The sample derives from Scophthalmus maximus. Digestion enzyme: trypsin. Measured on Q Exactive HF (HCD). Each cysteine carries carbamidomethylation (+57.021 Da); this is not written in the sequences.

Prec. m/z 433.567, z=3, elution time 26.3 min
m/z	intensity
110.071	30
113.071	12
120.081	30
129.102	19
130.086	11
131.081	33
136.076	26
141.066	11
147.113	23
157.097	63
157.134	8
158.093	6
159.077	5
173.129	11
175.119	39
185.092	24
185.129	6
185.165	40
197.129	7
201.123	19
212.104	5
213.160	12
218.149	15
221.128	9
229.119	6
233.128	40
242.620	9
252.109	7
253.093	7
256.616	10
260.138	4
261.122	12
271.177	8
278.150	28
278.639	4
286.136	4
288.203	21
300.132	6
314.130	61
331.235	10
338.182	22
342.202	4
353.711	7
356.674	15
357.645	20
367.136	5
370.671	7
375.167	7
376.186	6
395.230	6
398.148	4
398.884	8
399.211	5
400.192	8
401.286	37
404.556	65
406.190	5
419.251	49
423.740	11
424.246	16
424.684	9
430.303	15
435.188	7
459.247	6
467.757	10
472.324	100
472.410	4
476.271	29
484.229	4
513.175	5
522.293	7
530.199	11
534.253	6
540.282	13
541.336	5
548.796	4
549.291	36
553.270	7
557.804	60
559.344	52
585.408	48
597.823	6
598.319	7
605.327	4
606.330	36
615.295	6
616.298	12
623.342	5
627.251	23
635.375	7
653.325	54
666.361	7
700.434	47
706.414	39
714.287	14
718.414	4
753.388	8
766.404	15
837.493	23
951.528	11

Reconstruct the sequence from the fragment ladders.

A precursor at m/z 433.567 with charge 3+ means a neutral mass of 1297.679 Da.

y series, reading in from the C-terminus, initial value water plus a proton (19.018):
y1 175.119: +156.101 = R
y2 288.203: +113.084 = L/I
y3 401.286: +113.083 = L/I
y4 472.324: +71.038 = A
y5 585.408: +113.084 = L/I
y6 700.434: +115.026 = D
y7 837.493: +137.059 = H
y8 951.528: +114.035 = N
From the final y ion to the whole peptide (MH+): 347.16 = an unread stretch

From the N-terminus, the b series, with one proton (1.007) as its origin:
b2 185.092: +184.085 = possibly P + S
b? 714.287: +529.195 = an unread stretch

The complement of y 951.528 lies 163.07 from b 185.092: Y

From these steps alone: <gap 184.085>YNHDLALLR. Any L could be I.

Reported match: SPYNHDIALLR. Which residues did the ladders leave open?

SP accounts for the 184.085 gap (calc. 184.085).
The peptide's calculated mass is 1297.678 Da.

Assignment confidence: 99%
Ions assigned: 175.119 y1 +R | 288.203 y2 +L | 401.286 y3 +L | 472.324 y4 +A | 585.408 y5 +I | 700.434 y6 +D | 837.493 y7 +H | 419.251 y7++ | 951.528 y8 +N | 476.271 y8++ | 557.804 y9++ +Y | 606.330 y10++ +P | 404.556 y10+++ | 185.092 b2 +SP | 300.132 b5++ +YNH | 714.287 b6 +D | 357.645 b6++ | 158.093 y1-NH3 | 271.177 y2-NH3 | 467.757 y8-NH3++ | 548.796 y9-H2O++ | 549.291 y9-NH3++ | 157.097 a2 | 157.134 IA-CO internal | 185.129 IA internal | 201.123 DI-CO internal | 229.119 DI internal | 233.128 PY-CO internal | 252.109 NH internal | 253.093 HD internal | 261.122 PY internal | 367.136 NHD internal | 375.167 PYN internal | 530.199 YNHD internal | 627.251 PYNHD internal | 110.071 imm(H) | 136.076 imm(Y)